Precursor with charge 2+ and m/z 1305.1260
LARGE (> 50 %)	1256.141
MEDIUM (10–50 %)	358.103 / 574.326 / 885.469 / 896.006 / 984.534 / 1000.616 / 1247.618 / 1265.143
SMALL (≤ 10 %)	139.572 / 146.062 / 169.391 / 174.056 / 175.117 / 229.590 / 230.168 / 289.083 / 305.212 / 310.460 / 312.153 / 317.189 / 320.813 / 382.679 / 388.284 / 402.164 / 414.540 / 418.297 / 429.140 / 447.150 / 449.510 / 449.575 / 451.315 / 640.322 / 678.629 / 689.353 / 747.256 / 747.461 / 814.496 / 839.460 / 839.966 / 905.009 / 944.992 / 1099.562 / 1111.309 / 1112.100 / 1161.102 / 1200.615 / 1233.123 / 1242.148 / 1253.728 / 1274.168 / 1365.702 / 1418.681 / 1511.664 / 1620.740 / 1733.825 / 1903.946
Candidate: (ac)-MDLFGDLPEPERS(ph)PRPAAGK(tmtpro), probability 90%
Modifications: acetylation on the N-terminus, phosphorylation on S13 and a TMTpro tag on K20; Error: -11.8 ppm; Matched intensity: 41%; Bond coverage: 7 of 19; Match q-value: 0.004; Measured neutral mass: 2608.237 Da; Residues the ladder does not order: F4-D6, L7-S13, P14-R15, P16-G19
Ions assigned: 1256.141 = parent-H3PO4²⁺; 1000.616 = y7; 896.006 = y14-H3PO4²⁺; 1511.664 = b13-H3PO4; 305.212 = intact tag; 1112.100 = y18-H3PO4²⁺; 146.062 = a1; 451.315 = y1; 174.056 = b1; 944.992 = y14²⁺; 839.966 = y13-H3PO4²⁺+i; 747.461 = y5; 839.460 = y13-H3PO4²⁺; 289.083 = b2; 402.164 = b3

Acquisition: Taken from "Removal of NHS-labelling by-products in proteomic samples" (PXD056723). The study covers Homo sapiens and Bos taurus. Conditions of this sample: strain: Expi293; material: cell line tryptic peptides; treatment: pooled quench conditions; extract: phosphopeptide enriched (Zr IMAC); pooled channels: Tris, hydroxylamine, methylamine quench. The protease here was trypsin. Fragmentation: HCD; instrument: Orbitrap Ascend.